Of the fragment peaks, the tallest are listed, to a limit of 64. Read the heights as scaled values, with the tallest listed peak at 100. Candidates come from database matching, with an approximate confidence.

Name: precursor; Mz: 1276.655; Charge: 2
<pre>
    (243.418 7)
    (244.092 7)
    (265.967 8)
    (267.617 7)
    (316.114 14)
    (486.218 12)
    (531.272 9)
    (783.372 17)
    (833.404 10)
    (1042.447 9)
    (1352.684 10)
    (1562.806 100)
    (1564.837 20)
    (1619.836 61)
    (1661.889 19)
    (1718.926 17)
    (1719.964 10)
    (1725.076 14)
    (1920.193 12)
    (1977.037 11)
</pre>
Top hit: DSATNSVSEPFVKD(+57.02)QINKLFQK - 0.20 or DSATNSVSEPFVKDQINK(+57.02)LFQK - 0.05 or DSATNSVSEPFVK(+57.02)DQINKLFQK - 0.05
Assigned peaks (top candidate): y12 at 1564.84, y13 at 1661.89, y16 at 1977.04

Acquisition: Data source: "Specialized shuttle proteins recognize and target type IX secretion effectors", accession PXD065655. The analysed material came from Flavobacterium johnsoniae. Conditions of this sample: strain: CJ1827 (streptomycin-resistant derivative of ATCC 17061); material: cell lysate; medium: Casitone Yeast Extract (CYE); extract: anti-GFP co-immunoprecipitation after DSSO cross-linking. Proteins were subjected to digestion with trypsin. Instrument | Q Exactive Plus. Where isotope peaks gave a fragment's charge, it was converted to its singly charged m/z.